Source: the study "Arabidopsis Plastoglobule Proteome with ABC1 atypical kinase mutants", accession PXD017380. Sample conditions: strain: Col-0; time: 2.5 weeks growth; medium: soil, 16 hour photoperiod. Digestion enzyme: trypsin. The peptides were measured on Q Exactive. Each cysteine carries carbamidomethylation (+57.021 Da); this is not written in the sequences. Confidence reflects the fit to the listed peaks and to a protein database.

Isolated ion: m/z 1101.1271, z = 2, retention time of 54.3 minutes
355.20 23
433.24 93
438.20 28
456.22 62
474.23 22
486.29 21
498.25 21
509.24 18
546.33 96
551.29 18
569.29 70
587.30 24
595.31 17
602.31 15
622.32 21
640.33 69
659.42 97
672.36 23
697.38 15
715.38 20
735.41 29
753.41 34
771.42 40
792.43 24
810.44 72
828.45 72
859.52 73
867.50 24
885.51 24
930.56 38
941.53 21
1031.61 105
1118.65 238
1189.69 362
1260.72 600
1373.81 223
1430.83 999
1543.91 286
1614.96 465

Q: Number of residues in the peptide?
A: Number of residues: 24.

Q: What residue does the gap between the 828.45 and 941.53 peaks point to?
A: That is a gap of 113.08, so it matches leucine or isoleucine (L/I) (residue mass 113.08).

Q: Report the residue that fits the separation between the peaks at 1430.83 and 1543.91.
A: Gap 113.08: leucine or isoleucine (L/I), residue mass 113.08.

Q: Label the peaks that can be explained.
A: 433.24 is y5, 546.33 is y6 +L, 659.42 is y7 +I, 859.52 is y9 +SI, 930.56 is y10 +A, 1031.61 is y11 +T, 1118.65 is y12 +S, 1189.69 is y13 +A, 1260.72 is y14 +A, 1373.81 is y15 +I, 1430.83 is y16 +G, 1543.91 is y17 +L, 1614.96 is y18 +A, 474.23 is b5, 587.30 is b6 +I, 771.42 is b8 +AL, 828.45 is b9 +G, 941.53 is b10 +I, 569.29 is b6-18, 640.33 is b7-18, 753.41 is b8-18, 810.44 is b9-18

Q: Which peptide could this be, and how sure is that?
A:
  ADVSTIALGIAASTASIILGAGTK [99%]

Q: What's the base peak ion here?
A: m/z 1430.83, ion y16, the last 16 residues (GIAASTASIILGAGTK), charge 1+.

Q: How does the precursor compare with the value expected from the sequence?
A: Taking 1101.1230 as the calculated m/z, the error equals +3.7 ppm.